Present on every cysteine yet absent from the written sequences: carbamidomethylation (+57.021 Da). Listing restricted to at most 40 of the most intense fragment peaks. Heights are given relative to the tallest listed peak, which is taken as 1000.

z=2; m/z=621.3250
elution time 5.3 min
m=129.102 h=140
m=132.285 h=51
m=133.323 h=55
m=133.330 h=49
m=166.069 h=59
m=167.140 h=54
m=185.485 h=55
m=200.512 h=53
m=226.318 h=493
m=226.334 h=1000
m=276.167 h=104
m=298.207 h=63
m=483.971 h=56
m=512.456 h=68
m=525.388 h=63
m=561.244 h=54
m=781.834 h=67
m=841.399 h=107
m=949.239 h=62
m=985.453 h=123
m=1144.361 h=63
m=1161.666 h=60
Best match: KKGSPHAMETR - fairly high
Modified residues: none
Mass error: +0.6 ppm
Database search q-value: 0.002
Species: Rattus norvegicus
Precursor neutral mass: 1240.635 Da
Order not fixed by the main ion series: G3-S4, P5-E9, T10-R11
Annotation:
m=129.102 h=140 [?]
m=132.285 h=51 [?]
m=133.323 h=55 [?]
m=133.330 h=49 [?]
m=166.069 h=59 [?]
m=167.140 h=54 [?]
m=185.485 h=55 [?]
m=200.512 h=53 [?]
m=226.318 h=493 [?]
m=226.334 h=1000 [?]
m=276.167 h=104 [y2]
m=298.207 h=63 [?]
m=483.971 h=56 [?]
m=512.456 h=68 [?]
m=525.388 h=63 [?]
m=561.244 h=54 [?]
m=781.834 h=67 [?]
m=841.399 h=107 [y7]
m=949.239 h=62 [?]
m=985.453 h=123 [y9]
m=1144.361 h=63 [?]
m=1161.666 h=60 [?]

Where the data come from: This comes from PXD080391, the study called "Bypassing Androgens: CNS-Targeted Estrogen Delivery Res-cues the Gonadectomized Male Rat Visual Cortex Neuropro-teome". The sample originates from Rattus norvegicus. The sample: strain: Brown Norway; material: visual cortex; treatment: orchiectomy. Protease: trypsin. Acquired on Orbitrap Exploris 480.